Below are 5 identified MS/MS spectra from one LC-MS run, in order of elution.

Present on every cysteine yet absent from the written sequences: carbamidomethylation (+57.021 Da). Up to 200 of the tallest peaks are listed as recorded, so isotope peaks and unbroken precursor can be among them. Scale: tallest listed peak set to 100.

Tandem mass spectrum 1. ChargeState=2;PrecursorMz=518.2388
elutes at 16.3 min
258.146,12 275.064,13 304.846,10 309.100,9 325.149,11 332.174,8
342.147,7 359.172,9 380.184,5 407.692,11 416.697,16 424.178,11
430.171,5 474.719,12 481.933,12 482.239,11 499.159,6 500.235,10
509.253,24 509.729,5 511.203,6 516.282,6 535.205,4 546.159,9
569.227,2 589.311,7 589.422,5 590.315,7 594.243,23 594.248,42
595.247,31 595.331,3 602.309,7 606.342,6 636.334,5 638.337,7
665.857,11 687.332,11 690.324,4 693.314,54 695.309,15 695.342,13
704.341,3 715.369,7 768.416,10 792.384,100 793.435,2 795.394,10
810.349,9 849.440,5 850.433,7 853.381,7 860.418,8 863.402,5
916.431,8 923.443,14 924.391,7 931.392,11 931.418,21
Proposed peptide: NEVVCCVR
ID confidence: strong
Source protein: Epimerase (BKM63_16825, A0A1J7BPB0); Neutral mass: 1034.463 Da; Order taken from the database: N1-E2, C5-R8
Identified fragments:
594.248: y_4
693.314: y_5 +V
792.384: y_6 +V
325.149: b_3-H2O
509.729: prec-NH3^2
359.172: int(VVC)
595.247: y_4 isotope

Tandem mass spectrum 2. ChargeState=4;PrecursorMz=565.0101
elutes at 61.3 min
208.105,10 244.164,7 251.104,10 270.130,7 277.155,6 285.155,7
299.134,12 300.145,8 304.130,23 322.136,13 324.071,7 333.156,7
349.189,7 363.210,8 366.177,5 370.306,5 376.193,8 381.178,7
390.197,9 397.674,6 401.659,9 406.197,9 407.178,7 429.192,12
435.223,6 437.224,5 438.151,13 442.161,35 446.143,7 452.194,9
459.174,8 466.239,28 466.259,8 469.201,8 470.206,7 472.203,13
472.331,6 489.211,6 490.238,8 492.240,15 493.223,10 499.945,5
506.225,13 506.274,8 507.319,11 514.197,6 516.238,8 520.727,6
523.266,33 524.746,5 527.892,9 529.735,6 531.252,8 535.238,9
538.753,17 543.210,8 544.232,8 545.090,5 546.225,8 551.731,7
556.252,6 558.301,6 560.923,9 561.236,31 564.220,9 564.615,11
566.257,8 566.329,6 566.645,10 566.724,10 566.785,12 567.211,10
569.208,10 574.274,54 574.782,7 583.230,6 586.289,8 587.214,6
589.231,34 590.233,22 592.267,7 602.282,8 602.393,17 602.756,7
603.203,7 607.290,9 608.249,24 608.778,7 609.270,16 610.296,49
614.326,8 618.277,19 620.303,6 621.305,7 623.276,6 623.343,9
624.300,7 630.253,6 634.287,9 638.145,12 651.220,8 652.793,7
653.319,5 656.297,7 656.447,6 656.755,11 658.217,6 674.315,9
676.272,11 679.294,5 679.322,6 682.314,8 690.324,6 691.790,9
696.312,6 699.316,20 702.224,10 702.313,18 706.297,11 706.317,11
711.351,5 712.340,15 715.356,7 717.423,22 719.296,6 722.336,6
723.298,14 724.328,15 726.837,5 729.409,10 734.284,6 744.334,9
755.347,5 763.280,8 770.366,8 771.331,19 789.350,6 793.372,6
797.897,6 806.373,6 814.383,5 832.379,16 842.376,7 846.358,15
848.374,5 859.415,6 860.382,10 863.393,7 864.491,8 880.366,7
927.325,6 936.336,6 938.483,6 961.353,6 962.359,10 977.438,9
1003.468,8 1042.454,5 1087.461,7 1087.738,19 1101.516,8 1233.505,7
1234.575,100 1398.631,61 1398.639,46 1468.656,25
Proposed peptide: YYDFLSAYSAVNQGHCHPK
ID confidence: very strong
Neutral mass: 2256.011 Da; Order taken from the database: Y1-D3, Q13-H17, P18-K19
Identified fragments:
244.164: y_2 +PK
863.393: y_7
977.438: y_8 +N
538.753: y_9^2 +V
574.274: y_10^2 +A
1234.575: y_11 +S
699.316: y_12^2 +Y
442.161: b_3 +YYD
589.231: b_4 +F
702.313: b_5 +L
789.350: b_6 +S
860.382: b_7 +A
846.358: y_7-NH3
608.778: y_11-H2O^2
609.270: y_11-NH3^2
690.324: y_12-H2O^2
771.331: b_6-H2O
842.376: b_7-H2O
561.236: a_4
674.315: a_5
285.155: int(AVN)
435.223: int(LSAY)
590.233: b_4 isotope

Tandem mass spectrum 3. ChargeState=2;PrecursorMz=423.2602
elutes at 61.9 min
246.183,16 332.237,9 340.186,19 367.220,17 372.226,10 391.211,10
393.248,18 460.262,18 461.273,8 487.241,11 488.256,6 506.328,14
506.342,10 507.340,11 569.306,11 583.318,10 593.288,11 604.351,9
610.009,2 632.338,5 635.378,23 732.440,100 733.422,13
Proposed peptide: LPELFVK
ID confidence: very strong
Source protein: S1/P1 Nuclease (SAMN05444388_110104, A0A1M5SRC4); Neutral mass: 844.506 Da; Order taken from the database: V6-K7
Identified fragments:
246.183: y_2 +VK
393.248: y_3 +F
506.328: y_4 +L
635.378: y_5 +E
732.440: y_6 +P
340.186: b_3 +LPE

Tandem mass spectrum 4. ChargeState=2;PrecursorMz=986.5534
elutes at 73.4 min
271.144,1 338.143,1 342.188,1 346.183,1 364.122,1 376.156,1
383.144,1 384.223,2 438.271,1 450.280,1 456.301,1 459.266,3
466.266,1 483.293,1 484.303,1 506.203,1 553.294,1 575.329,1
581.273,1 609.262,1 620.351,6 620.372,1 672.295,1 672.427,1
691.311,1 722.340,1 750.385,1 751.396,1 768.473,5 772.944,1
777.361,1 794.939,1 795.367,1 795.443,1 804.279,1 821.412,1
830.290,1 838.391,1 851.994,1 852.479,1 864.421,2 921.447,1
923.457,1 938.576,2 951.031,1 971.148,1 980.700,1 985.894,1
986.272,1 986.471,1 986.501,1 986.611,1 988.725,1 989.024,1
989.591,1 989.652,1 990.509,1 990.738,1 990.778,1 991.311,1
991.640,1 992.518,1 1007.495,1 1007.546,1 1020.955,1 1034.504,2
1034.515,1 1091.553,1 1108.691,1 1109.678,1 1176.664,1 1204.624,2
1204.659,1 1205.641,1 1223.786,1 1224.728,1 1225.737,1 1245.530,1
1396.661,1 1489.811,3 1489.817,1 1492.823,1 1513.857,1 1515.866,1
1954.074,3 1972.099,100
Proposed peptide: AAQIVHEDGIGIPVLLGNR
ID confidence: strong
Neutral mass: 1971.092 Da; Order taken from the database: A2-Q3, E7-D8, P13-L15, G17-R19
Identified fragments:
346.183: y_3 +GNR
459.266: y_4 +L
768.473: y_7 +PVL
938.576: y_9 +GI
1108.691: y_11 +GI
1489.811: y_14 +HED
794.939: y_15^2 +V
951.031: y_18^2 +AQI
271.144: b_3 +AAQ
384.223: b_4 +I
483.293: b_5 +V
620.351: b_6 +H
864.421: b_8 +ED
921.447: b_9 +G
1091.553: b_11 +IG
1204.624: b_12 +I
466.266: b_5-NH3
1972.099: prec
795.443: y_15^2 isotope

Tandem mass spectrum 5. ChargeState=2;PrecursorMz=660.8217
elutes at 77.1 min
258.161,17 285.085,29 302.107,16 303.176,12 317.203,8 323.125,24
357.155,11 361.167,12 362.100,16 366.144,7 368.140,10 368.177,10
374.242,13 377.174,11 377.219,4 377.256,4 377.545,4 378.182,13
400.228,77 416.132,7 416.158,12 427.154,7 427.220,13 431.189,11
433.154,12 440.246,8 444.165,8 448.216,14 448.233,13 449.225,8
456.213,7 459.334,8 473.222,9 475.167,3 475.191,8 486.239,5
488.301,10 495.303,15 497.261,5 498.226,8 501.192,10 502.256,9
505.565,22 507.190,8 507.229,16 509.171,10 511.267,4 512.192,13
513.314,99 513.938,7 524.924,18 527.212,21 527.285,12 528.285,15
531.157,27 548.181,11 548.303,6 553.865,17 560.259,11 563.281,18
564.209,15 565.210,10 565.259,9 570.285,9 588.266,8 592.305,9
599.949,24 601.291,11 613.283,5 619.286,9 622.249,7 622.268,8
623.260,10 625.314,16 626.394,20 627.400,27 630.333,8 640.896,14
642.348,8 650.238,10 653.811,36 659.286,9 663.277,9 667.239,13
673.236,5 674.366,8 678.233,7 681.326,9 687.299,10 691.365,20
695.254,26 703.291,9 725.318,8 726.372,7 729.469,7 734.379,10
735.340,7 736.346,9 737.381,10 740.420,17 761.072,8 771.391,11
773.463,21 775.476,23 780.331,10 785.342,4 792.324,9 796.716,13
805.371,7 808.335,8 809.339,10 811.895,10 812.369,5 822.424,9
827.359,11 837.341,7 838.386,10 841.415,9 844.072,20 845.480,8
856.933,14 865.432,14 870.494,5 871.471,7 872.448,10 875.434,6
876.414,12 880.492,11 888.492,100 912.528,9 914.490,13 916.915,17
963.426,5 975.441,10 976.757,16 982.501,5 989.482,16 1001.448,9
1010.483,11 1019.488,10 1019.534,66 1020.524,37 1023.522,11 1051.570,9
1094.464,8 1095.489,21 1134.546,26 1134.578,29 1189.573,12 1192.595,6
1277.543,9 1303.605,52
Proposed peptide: WDMDFILPQR
ID confidence: very strong
Neutral mass: 1319.629 Da; Order taken from the database: Q9-R10
Identified fragments:
303.176: y_2 +QR
400.228: y_3 +P
513.314: y_4 +L
626.394: y_5 +I
773.463: y_6 +F
888.492: y_7 +D
1019.534: y_8 +M
1134.546: y_9 +D
302.107: b_2 +WD
433.154: b_3 +M
548.181: b_4 +D
695.254: b_5 +F
808.335: b_6 +I
495.303: y_4-H2O
870.494: y_7-H2O
871.471: y_7-NH3
362.100: int(DMD)
374.242: int(FIL)
507.229: int(MDFI)
509.171: int(DMDF)

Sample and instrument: The biological material was derived from Flavobacterium johnsoniae. Conditions of this sample: medium: CYE medium. Digest: trypsin. Measured on timsTOF Pro.